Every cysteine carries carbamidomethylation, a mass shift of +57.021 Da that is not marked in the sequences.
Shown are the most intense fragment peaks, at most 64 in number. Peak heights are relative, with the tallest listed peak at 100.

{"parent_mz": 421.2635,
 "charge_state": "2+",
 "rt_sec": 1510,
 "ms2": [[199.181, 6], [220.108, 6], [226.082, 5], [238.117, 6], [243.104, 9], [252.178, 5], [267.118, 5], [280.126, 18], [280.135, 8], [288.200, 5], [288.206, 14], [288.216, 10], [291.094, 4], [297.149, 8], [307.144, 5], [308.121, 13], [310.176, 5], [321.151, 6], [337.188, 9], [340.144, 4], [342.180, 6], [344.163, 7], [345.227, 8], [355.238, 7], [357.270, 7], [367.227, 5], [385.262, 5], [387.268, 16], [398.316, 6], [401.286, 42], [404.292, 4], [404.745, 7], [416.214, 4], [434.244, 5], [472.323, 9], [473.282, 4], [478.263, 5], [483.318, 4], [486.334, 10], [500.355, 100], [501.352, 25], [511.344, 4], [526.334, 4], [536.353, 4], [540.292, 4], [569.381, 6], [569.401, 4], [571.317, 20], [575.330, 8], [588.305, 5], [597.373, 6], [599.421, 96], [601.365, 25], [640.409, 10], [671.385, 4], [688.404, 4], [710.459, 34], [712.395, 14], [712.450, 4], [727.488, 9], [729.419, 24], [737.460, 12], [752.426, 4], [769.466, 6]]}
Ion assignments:
y4: 500.355
y5: 599.421
y3: 401.286
y6-NH3: 710.459
y2: 288.206
y6: 727.488
b2: 243.104
b3: 342.180
b2-NH3: 226.082
Best hit: NQVVIIR [99%]
Calculated mass: 840.5181 Da | Error: -6.8 ppm | Intensity explained: 42% | Bond coverage: 5 of 6 | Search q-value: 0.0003 | Protein match: Polysaccharide secretin protein hfsD (hfsD, A0A0H3C9A5) | Protein's organism: Caulobacter vibrioides

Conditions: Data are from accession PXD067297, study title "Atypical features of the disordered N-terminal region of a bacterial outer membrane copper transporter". Sampled organism(s): Caulobacter vibrioides NA1000. Sample details: strain: NA1000; medium: PYE. The sample was digested using trypsin. MS instrument: timsTOF Pro.